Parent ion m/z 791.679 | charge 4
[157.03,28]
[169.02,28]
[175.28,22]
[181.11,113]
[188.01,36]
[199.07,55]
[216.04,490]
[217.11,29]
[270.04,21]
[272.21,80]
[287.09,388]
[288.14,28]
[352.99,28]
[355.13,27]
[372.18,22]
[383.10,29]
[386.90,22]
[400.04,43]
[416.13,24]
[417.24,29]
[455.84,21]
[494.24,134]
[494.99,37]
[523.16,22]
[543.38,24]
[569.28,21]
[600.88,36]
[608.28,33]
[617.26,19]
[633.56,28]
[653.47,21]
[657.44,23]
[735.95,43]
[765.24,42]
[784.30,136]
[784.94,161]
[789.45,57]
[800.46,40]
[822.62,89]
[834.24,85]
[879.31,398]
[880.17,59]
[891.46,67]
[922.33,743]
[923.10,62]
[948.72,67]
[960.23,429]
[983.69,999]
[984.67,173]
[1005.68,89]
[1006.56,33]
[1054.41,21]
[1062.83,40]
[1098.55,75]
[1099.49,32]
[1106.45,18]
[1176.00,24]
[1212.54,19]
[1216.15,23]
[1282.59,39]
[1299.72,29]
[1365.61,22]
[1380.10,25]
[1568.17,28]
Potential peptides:
1. SQAIEGLVK(carb)ANDIDVPAALIDSEIDVLRR | 0.70
Neutral mass: 3162.687 Da
Assigned peaks:
ion	m/z
y4	543.38
y4++	272.21
y8++	494.24
y10++ +ID	608.28
y13++ +AAL	735.95
y14++ +P	784.94
y15++ +V	834.24
y16++ +D	891.46
y18++ +DI	1005.68
y19++ +N	1062.83
y22+++ +VK(carb)A	822.62
y24+++ +GL	879.31
y25+++ +E	922.33
y26+++ +I	960.23
y27+++ +A	983.69
b2 +SQ	216.04
b3 +A	287.09
b4 +I	400.04
b2-NH3	199.07
b3-NH3	270.04
b4-NH3	383.10
b13-NH3	1365.61
a2	188.01
a4	372.18

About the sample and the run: Protein digestion was performed with trypsin. Mass spectrometer: Orbitrap Fusion. Fragmentation method: HCD. Fragment masses are of low resolution, good to about 0.5 m/z.